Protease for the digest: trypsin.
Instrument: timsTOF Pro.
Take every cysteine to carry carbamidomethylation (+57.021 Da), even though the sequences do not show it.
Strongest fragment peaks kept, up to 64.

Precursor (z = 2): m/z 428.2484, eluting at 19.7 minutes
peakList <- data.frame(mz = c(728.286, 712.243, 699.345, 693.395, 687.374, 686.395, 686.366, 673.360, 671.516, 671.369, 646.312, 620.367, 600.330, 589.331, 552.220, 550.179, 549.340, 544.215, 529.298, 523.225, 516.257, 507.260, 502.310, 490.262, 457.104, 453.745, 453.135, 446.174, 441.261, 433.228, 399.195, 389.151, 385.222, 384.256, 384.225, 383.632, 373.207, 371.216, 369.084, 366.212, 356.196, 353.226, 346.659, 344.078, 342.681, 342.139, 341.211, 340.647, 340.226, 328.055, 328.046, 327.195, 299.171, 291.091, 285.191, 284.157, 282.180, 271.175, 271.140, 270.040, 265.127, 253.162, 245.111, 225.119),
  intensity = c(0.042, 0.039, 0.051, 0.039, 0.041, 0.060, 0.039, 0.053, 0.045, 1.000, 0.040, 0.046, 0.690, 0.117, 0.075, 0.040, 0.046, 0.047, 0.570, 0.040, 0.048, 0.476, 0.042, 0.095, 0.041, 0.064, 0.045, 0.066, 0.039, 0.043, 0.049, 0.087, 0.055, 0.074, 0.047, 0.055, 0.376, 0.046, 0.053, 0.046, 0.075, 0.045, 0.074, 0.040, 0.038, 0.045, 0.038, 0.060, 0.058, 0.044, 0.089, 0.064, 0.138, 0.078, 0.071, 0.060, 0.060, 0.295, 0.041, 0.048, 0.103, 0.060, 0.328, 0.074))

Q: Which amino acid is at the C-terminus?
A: Glutamate, E.

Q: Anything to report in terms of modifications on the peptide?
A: No modifications to list.

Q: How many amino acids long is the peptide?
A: Residue count: 9.

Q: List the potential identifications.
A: ALAAGVKPE, 99%

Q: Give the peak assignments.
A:
245.11	y2
285.19	internal GVK
299.17	internal AAGV
366.21	b5-18
373.21	y3
384.23	b5
529.30	y5
600.33	y6
671.37	y7

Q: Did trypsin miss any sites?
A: Count: 0.

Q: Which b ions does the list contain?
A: b5.

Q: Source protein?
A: Argininosuccinate synthase (argG, B8GXL9), residues 54 to 62.